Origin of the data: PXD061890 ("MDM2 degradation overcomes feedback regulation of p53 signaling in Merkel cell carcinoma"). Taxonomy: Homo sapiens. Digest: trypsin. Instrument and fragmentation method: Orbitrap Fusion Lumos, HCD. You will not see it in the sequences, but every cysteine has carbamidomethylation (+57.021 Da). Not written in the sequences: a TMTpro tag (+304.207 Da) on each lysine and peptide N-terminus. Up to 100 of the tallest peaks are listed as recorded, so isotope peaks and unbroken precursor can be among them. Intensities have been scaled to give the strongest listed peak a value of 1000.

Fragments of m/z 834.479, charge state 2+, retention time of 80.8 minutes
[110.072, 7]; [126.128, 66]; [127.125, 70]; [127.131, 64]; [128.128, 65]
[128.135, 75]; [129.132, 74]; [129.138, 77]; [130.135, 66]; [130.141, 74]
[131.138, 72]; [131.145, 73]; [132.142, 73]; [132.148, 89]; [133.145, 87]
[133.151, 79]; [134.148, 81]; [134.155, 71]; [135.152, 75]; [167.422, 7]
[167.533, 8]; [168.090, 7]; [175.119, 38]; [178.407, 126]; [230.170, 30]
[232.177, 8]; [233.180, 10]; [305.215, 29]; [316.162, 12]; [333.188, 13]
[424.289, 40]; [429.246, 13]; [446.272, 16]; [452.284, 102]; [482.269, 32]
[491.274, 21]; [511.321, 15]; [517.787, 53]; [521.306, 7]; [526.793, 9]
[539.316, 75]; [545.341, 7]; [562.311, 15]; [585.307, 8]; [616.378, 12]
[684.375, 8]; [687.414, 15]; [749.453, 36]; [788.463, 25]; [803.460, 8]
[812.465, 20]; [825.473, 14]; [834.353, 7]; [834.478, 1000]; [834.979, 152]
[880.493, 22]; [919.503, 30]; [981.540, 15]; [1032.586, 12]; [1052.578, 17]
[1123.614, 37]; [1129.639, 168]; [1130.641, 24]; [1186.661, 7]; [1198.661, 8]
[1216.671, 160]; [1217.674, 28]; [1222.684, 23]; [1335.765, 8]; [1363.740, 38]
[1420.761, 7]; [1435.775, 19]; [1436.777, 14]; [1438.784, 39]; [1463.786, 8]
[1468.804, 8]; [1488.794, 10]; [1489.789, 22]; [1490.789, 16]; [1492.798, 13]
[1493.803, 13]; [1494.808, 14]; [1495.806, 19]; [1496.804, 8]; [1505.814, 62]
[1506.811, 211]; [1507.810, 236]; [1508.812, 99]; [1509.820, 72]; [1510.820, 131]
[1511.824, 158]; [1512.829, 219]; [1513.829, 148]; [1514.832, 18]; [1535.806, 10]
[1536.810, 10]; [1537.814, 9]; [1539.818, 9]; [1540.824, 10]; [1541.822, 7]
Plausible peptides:
1. FSPLMTAAVLGTR (confidence 99%)
Chemical formula: C69[13C]7H127N17[15N]2O20S
Bonds covered: 11 of 12
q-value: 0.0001
Source protein: Pyridoxal-dependent decarboxylase domain-containing protein 1 (PDXDC1, Q6P996)
Protein positions: 459-471
Species: Homo sapiens
Order not shown by the fragments: G11-T12
Fragment assignments:
- reporter ion, 126.128
- reporter ion, 127.125
- reporter ion, 127.131
- reporter ion, 128.128
- reporter ion, 128.135
- reporter ion, 129.132
- reporter ion, 129.138
- reporter ion, 130.135
- reporter ion, 130.141
- reporter ion, 131.138
- reporter ion, 131.145
- reporter ion, 132.142
- reporter ion, 132.148
- reporter ion, 133.145
- reporter ion, 133.151
- reporter ion, 134.148
- reporter ion, 134.155
- reporter ion, 135.152
- y(1), 175.119
- whole tag, 305.215
- y(3)-NH3, 316.162
- y(3), 333.188
- a(1), 424.289
- y(4)-NH3, 429.246
- y(4), 446.272
- b(1), 452.284
- a(2), 511.321
- b(2)-H2O, 521.306
- b(2), 539.316
- y(5), 545.341
- PLMTAA internal, 585.307
- y(6), 616.378
- y(7), 687.414
- b(4), 749.453
- y(8), 788.463
- prec-H2O++, 825.473
- prec++, 834.478
- prec++ isotope, 834.979
- b(5), 880.493
- y(9), 919.503
- b(6), 981.540
- y(10), 1032.586
- b(7), 1052.578
- b(8), 1123.614
- y(11), 1129.639
- y(11) isotope, 1130.641
- y(12)-H2O, 1198.661
- y(12), 1216.671
- y(12) isotope, 1217.674
- b(9), 1222.684
- b(10), 1335.765